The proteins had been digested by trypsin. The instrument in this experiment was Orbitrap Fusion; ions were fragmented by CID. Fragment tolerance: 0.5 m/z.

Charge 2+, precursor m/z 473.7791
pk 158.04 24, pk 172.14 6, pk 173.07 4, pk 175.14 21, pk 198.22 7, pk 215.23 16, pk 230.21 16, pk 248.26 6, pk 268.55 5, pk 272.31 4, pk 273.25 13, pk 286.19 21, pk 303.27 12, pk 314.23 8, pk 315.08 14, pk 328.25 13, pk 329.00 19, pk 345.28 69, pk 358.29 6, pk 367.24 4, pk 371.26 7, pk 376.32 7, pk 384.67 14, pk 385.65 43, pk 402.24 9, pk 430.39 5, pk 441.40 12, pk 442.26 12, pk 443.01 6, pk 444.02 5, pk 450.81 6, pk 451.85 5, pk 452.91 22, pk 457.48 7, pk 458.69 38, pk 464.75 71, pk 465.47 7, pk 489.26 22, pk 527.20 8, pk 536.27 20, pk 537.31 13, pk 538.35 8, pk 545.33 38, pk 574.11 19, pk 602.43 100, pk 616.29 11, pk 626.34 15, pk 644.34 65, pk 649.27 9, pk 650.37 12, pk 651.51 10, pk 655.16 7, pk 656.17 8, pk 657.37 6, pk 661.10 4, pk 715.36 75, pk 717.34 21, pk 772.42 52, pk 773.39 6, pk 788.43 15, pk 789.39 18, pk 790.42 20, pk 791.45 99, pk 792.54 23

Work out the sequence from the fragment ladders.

Precursor neutral mass is 945.544 Da (m/z 473.7791, charge state 2+).

y series, C-terminal residue first, counted from water plus a proton (19.018):
y1 175.14: +156.12 = R
y(n) 303.27: +128.13 = a gap that may be Q, or A + G (this step gives no order)
y(n) 402.24: +98.97 = V
y(n) 489.26: +87.02 = S
y(n) 602.43: +113.17 = L/I
The last y ion falls 344.12 short of MH+, which corresponds to D with the terminal +229.16

b series, read from the N-terminus, starting from a proton (1.007):
b1 345.28: +344.27 = D with the terminal +229.16
b3 545.33: +200.05 = a gap that may be A + E, or L/I + S, or T + V (this step gives no order)
b4 644.34: +99.01 = V
b5 715.36: +71.02 = A
b6 772.42: +57.06 = G
From the final b ion to the full peptide (MH+, water subtracted): 156.12 = R

The matched sequence, (+229.16)-DLSVAGR, has a theoretical mass of 945.545 Da. The ladders do not distinguish L from I.

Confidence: very strong
Ions assigned: 602.43 y6, 715.36 b5, 464.75 p-H2O²⁺, 345.28 b1, 644.34 b4, 772.42 b6, 545.33 b3, 158.04 y1-NH3, 489.26 y5, 175.14 y1, 286.19 y3-NH3, 215.23 y2-NH3, 626.34 b4-H2O, 303.27 y3, 402.24 y4, 527.20 b3-H2O, 773.39 b6 iso1, 430.39 a2